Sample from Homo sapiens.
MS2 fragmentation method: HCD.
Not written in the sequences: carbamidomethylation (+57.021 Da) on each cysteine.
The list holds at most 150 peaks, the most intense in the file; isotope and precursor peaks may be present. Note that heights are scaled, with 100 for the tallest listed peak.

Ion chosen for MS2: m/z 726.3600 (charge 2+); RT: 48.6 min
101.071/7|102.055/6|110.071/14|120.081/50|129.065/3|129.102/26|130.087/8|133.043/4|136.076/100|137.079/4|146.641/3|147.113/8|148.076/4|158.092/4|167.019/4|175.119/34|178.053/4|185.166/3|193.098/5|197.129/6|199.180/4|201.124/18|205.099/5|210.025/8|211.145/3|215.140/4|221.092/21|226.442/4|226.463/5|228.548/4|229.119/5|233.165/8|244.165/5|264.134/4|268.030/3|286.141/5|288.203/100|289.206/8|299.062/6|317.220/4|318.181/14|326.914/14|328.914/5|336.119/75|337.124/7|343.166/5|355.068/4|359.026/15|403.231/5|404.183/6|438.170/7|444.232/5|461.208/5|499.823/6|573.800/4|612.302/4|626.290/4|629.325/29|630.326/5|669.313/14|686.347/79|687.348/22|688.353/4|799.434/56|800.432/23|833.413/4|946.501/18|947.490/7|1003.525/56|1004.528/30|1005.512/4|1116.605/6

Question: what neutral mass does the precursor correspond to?
Using (m/z − 1.00728) × 2, the mass is 1450.705 Da.

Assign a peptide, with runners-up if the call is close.
YGDLGFLGPEDLR - firm

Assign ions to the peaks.
mz,ion
136.076,imm Y
288.203,y2+
686.347,y6+
336.119,b3+
799.434,y7+
1003.525,y9+
120.081,imm F
175.119,y1+
1004.528,y9+ iso1
629.325,y5+
800.432,y7+ iso1
687.348,y6+ iso1
221.092,b2+
946.501,y8+
201.124,int DL-CO
318.181,int LGF
289.206,y2+ iso1
337.124,b3+ iso1
1116.605,y10+
102.055,imm E
205.099,int GF
630.326,y5+ iso1
229.119,int DL
193.098,a2+
403.231,y3+
286.141,int GDL
158.092,y1-NH3+
688.353,y6+ iso2
612.302,y5-NH3+
137.079,imm Y iso1

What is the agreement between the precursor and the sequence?
Against the calculated m/z of 726.3619, the error is -2.6 ppm.

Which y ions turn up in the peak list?
y1, y2, y3, y5, y6, y7, y8, y9 and y10.